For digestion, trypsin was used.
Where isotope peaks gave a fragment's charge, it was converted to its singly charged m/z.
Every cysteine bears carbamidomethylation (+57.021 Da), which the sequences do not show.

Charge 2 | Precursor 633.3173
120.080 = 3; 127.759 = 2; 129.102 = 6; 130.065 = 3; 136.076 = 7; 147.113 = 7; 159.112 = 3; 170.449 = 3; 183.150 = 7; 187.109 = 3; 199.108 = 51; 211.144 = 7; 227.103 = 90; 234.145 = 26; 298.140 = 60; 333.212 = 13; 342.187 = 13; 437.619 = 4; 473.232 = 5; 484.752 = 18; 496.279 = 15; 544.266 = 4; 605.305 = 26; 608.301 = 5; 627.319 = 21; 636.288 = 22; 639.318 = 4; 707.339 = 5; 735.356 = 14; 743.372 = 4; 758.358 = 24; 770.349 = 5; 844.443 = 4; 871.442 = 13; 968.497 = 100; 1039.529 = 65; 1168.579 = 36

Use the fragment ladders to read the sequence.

The precursor's neutral mass is 1264.620 Da, given m/z 633.3173 and charge 2+.

We read the y series from the C-terminus, starting from water plus a proton (19.018):
y1 147.113: +128.095 = K
y2 234.145: +87.032 = S
y3 333.212: +99.067 = V
y4 496.279: +163.067 = Y
y5 627.319: +131.040 = M
y6 758.358: +131.039 = M
y7 871.442: +113.084 = L/I
y8 968.497: +97.055 = P
y9 1039.529: +71.032 = A
y10 1168.579: +129.050 = E
From the end of the y ladder to the whole peptide (MH+): 97.05 = P

b series (read from the N-terminus; start 1.007, a proton):
b2 227.103: +226.096 = a gap that fits E + P (order open)
b3 298.140: +71.037 = A
b? 639.318: +341.178 = an unread stretch
b? 770.349: +131.031 = M

With a calculated mass of 1264.620 Da, PEAPLMMYVSK is the matched peptide. The mass differences alone cannot distinguish L from I.

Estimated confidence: secure
Peak identities: y1 (147.11), y2 (234.15), y3 (333.21), y4 (496.28), y5 (627.32), y6 (758.36), y7 (871.44), y8 (968.50), y8 2+ (484.75), y9 (1039.53), y10 (1168.58), b2 (227.10), b3 (298.14), b6 (639.32), b7 (770.35), y1-H2O (129.10), a2 (199.11), internal-VS-CO (159.11), internal-PL-CO (183.15), internal-VS (187.11), internal-PL (211.14), internal-PLM (342.19), internal-PLMMY (636.29), internal-PLMMYV (735.36), imm. Y (136.08)